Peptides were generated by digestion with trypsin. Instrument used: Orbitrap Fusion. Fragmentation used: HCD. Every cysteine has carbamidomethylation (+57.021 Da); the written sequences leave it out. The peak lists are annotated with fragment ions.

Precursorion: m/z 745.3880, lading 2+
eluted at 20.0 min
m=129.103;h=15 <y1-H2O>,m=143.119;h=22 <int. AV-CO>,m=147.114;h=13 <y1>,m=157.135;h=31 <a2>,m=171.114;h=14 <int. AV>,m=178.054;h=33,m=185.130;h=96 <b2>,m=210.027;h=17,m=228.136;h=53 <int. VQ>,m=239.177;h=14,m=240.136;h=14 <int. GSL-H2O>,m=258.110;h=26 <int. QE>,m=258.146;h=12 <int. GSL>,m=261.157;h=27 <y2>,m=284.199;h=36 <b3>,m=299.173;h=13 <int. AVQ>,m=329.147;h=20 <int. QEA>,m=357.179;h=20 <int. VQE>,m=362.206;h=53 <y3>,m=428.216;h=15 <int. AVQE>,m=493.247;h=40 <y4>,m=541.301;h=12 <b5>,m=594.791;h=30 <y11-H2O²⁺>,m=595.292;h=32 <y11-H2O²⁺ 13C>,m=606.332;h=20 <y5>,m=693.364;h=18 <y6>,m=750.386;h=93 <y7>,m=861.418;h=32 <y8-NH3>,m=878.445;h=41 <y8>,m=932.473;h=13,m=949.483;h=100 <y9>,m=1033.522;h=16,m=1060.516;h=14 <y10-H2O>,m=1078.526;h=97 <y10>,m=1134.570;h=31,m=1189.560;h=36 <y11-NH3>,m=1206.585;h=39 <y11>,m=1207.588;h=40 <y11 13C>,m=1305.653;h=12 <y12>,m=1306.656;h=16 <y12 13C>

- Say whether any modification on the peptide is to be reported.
  None to report.

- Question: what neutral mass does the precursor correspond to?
  (m/z − 1.00728) × 2 = 1488.761 Da.

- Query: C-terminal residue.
  K (lysine).

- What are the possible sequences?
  {"LAVQEAQGSLMTNK": 0.99}

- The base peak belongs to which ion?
  At m/z 949.483: y9, corresponding to the last 9 residues (AQGSLMTNK), charge 1+.